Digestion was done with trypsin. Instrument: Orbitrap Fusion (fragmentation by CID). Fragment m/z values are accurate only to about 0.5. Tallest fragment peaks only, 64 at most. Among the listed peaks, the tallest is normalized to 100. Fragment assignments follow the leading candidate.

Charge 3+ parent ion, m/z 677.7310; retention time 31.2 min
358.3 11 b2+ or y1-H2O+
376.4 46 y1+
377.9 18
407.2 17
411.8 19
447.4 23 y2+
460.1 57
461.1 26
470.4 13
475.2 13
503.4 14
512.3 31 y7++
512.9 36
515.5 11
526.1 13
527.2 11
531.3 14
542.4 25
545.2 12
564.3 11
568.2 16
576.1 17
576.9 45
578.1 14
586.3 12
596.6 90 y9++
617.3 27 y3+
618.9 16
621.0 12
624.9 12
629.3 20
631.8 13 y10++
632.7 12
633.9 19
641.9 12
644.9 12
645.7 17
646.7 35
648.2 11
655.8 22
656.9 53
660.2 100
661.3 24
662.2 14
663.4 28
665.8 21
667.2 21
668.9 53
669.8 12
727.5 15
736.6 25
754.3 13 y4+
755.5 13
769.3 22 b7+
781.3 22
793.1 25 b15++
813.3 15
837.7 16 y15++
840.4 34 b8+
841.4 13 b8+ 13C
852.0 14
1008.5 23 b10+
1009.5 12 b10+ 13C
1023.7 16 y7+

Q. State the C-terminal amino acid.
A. K, that is, lysine.

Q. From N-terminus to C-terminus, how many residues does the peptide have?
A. 17 amino acid residues.

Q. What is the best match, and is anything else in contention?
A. (+229.16)-GAPAAATAPAPTAHK(+42.01)AK(+229.16) (confidence 99%)

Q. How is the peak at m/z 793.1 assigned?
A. m/z 793.1 is identified as b15++, representing the first 15 residues (GAPAAATAPAPTAHK), charge 2+.